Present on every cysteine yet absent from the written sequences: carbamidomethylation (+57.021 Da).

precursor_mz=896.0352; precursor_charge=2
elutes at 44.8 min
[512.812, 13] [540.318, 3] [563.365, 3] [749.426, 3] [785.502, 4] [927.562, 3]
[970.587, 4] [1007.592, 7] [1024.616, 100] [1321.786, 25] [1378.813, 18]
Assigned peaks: 927.562: y9; 1024.616: y10 +P; 512.812: y10²⁺; 1321.786: y13 +PSL; 1378.813: y14 +G; 1007.592: y10-NH3
Candidate sequences: {"LLWGPSLPPGLLISTAR": 0.90}
Calculated monoisotopic mass: 1790.0454 Da | Intensity explained: 91% | Bonds covered: 4 of 16 | Measured neutral mass: 1790.056 Da

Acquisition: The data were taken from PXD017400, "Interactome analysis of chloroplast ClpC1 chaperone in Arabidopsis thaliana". The sample was sourced from Arabidopsis thaliana. Protein digestion was performed with trypsin. These spectra were measured on Q Exactive.